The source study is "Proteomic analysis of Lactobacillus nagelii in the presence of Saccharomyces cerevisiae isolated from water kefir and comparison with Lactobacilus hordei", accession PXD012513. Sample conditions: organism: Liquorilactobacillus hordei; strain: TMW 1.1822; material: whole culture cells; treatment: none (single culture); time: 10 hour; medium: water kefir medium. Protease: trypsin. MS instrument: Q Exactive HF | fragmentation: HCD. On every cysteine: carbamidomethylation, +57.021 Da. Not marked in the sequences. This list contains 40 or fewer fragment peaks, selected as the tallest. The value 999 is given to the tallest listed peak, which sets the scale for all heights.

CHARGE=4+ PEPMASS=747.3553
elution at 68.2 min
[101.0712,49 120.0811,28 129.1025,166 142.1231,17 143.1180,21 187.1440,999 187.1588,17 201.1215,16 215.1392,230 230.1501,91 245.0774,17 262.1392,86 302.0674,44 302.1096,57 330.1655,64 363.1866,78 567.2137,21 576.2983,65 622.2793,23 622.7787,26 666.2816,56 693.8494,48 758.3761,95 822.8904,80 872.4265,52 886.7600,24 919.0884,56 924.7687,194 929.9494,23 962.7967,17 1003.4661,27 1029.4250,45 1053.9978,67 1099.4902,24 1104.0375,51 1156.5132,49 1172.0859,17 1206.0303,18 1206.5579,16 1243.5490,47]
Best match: TLDEGQHVTFDVEESDRGPQAVNVTKD 99%
Modified residues: none
Elemental formula: C125H196N36O49
Theoretical neutral mass: 2985.3952 Da
Error: -1.0 ppm
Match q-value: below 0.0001
Protein: Cold-shock protein (BSQ49_01360, A0A3S6QM11)
Species: Liquorilactobacillus hordei
Annotation: 187.1440 a_2 | 215.1392 b_2 | 924.7687 y_25^3+ | 758.3761 y_14^2+ | 230.1501 int. TK | 262.1392 y_2 | 822.8904 y_15^2+ | 363.1866 y_3 | 1053.9978 y_19^2+ | 576.2983 y_5 | 330.1655 b_3 | 872.4265 y_16^2+ | 101.0712 immonium Q | 1156.5132 b_21^2+ | 693.8494 y_13^2+ | 1243.5490 b_11 | 120.0811 immonium F | 1003.4661 y_18^2+ | 622.7787 b_11^2+ isotope | 929.9494 y_17^2+ | 622.2793 b_11^2+ | 245.0774 int. DE | 201.1215 int. VT